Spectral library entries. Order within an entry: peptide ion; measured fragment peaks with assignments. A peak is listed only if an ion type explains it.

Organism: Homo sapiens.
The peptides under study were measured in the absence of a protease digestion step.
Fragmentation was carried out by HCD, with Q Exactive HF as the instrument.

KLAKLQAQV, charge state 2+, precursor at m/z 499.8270
<pre>
72.08/36 immonium V
84.05/13 immonium Q-NH3
84.08/100 immonium K-NH3
86.10/49 immonium L/I
101.07/22 immonium Q
101.11/10 a_1
118.09/11 y_1
228.14/14 y_2-H2O
229.12/16 y_2-NH3
246.15/9 y_2
313.23/8 b_3
377.26/10 b_7++
441.29/7 b_8++
491.31/12 prec-NH3++
757.46/15 y_7
870.55/7 y_8
</pre>
ID confidence: 99%

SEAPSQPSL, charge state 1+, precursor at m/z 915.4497
<pre>
70.07/21 immonium P
101.07/18 immonium Q
157.10/5 internal PS-CO
167.08/4 internal PS-H2O
169.10/7 internal AP
185.09/17 internal PS
217.08/11 b_2
219.14/16 y_2
288.12/18 b_3
295.14/63 internal PSQ-H2O
313.15/100 internal PSQ
316.19/49 y_3
367.16/4 b_4-H2O
384.19/22 internal APSQ
385.17/9 b_4
400.19/4 internal SQPS
426.24/11 y_4-H2O
444.25/6 y_4
454.20/5 b_5-H2O
472.21/5 b_5
572.27/4 a_6
582.26/15 b_6-H2O
600.27/21 b_6
611.31/10 y_6-NH3
628.33/34 y_6
699.37/10 y_7
</pre>
ID confidence: 99%

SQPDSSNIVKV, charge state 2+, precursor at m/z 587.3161
<pre>
84.05/7 immonium Q-NH3
84.08/22 immonium K-NH3
86.10/29 immonium L/I
101.07/6 immonium Q
185.09/5 internal PD-CO
188.10/9 a_2
198.09/7 b_2-H2O
199.07/22 b_2-NH3
213.09/10 internal PD
216.10/100 b_2
228.17/7 y_2-H2O
246.18/26 y_2
300.12/7 internal PDS
345.25/7 y_3
479.77/41 y_9++
501.20/12 internal PDSSN
614.28/35 internal PDSSNI
746.45/13 y_7
861.47/10 y_8
958.53/73 y_9
</pre>
ID confidence: 99%

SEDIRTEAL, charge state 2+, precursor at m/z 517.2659
<pre>
74.06/10 immonium T
84.05/13 immonium E-H2O
86.10/100 immonium L/I
102.06/18 immonium E
132.10/67 y_1
189.09/60 a_2
203.14/13 y_2
217.08/29 b_2
332.11/9 b_3
589.34/9 y_5
702.42/14 y_6
817.45/42 y_7
831.39/13 b_7
902.43/9 b_8
</pre>
ID confidence: 99%

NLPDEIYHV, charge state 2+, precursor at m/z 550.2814
<pre>
84.05/2 immonium E-H2O
86.10/50 immonium L/I
88.04/4 immonium D
110.07/17 immonium H
136.08/2 immonium Y
185.09/3 internal PD-CO
200.14/100 a_2
213.09/7 internal PD
228.14/12 b_2
255.15/29 y_2
301.13/8 internal YH
342.13/11 internal PDE
418.21/13 y_3
436.71/23 y_7++
455.22/7 internal LPDE
531.30/3 y_4
618.28/6 internal PDEIY
660.34/5 y_5
755.34/7 internal PDEIYH
775.37/10 y_6
872.42/20 y_7
</pre>
ID confidence: 99%